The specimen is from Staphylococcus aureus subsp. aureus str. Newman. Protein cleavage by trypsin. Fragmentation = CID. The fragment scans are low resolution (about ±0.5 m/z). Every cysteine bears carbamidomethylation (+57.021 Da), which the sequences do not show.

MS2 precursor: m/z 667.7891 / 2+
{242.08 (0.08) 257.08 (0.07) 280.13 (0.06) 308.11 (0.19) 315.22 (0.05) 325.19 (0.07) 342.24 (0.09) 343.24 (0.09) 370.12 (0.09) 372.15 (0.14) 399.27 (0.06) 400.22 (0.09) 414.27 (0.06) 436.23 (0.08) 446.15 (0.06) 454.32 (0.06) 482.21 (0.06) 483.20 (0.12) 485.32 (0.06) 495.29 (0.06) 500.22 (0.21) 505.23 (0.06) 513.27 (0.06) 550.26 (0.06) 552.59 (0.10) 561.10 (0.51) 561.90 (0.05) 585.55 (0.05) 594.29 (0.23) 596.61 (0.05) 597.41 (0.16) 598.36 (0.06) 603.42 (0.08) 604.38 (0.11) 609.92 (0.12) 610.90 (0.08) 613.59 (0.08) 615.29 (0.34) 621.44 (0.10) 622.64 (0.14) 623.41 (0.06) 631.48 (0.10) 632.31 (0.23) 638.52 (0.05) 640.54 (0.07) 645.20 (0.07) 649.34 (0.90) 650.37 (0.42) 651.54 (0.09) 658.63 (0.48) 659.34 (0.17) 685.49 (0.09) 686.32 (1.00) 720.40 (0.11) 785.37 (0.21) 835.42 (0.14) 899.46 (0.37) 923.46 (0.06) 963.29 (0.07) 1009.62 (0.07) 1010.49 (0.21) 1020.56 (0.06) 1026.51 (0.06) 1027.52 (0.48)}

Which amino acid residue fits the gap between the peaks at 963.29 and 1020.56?
The observed gap, 57.27, agrees with the residue mass of glycine (G), 57.02.

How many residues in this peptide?
A total of 11 residues.

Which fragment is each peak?
| m/z | ion |
|---|---|
| 315.22 | y2 +CK(+8) |
| 372.15 | y3 +G |
| 500.22 | y4 +Q |
| 615.29 | y5 +D |
| 686.32 | y6 +A |
| 785.37 | y7 +V |
| 899.46 | y8 +N |
| 1027.52 | y9 +Q |
| 594.29 | y10(2+) +C |
| 308.11 | b2 +FC |
| 436.23 | b3 +Q |
| 550.26 | b4 +N |
| 649.34 | b5 +V |
| 720.40 | b6 +A |
| 835.42 | b7 +D |
| 963.29 | b8 +Q |
| 1020.56 | b9 +G |
| 482.21 | y4-H2O |
| 483.20 | y4-NH3 |
| 1010.49 | y9-NH3 |
| 632.31 | b5-NH3 |
| 280.13 | a2 |
| 658.63 | prec-H2O(2+) |
| 650.37 | b5 13C |

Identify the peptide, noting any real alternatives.
FCQNVADQGCK(+8) (high)

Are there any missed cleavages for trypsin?
No site was missed.

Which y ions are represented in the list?
y2, y3, y4, y5, y6, y7, y8, y9 and y10.

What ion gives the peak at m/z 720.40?
The signal at m/z 720.40 corresponds to b6, namely the first 6 residues (FCQNVA), charge 1+.